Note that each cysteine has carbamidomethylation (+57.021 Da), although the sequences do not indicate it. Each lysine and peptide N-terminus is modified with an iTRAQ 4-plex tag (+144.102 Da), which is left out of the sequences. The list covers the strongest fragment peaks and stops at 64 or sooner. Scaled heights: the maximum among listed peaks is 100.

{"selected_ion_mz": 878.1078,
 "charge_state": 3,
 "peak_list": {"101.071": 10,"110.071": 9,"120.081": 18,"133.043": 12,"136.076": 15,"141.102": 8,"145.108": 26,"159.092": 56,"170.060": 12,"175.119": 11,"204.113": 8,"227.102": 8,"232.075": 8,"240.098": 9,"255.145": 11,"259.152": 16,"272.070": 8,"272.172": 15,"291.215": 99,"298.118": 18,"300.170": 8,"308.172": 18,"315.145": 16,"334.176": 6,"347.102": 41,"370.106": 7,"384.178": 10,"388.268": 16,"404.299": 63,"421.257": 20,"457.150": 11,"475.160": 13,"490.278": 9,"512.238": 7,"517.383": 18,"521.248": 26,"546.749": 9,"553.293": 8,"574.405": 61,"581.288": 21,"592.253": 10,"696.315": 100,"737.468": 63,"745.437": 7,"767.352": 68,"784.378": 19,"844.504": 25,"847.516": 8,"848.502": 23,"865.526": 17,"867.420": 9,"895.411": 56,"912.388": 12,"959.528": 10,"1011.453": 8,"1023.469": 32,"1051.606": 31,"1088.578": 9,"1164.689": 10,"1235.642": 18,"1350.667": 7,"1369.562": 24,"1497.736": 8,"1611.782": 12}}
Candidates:
- YLCDAQQCADVIWQYGLLK	very high
Modifications: only the fixed ones
Chemical formula: C113[13C]6H182N28[15N]2O33S2
Mass error: -2.0 ppm
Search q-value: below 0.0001
Species: Mus musculus
Observed mass: 2631.302 Da
Residues the ladder does not order: C8-D10
What each peak is:
ion	m/z
Q immonium	101.071
C(cam) immonium	133.043
Y immonium	136.076
whole tag	145.108
W immonium	159.092
internal CA	232.075
y1	291.215
internal IW	300.170
b1	308.172
internal WQ	315.145
internal YGL	334.176
internal CDA	347.102
y2	404.299
b2	421.257
internal CDAQ	475.160
y3	517.383
a3	553.293
y4	574.405
b3	581.288
b4	696.315
y5	737.468
b5	767.352
y6-NH3	848.502
y6	865.526
a6	867.420
b6	895.411
b7	1023.469
y7	1051.606
y8	1164.689
b10	1369.562

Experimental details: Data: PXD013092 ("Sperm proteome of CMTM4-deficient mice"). Taxonomy: Mus musculus. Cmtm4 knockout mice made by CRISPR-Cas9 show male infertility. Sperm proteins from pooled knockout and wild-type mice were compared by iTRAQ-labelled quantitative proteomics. Sample conditions: material: sperm; itraq mix: Cmtm4 knockout and wild type. The enzyme used for digestion was trypsin. The spectra were recorded on Q Exactive.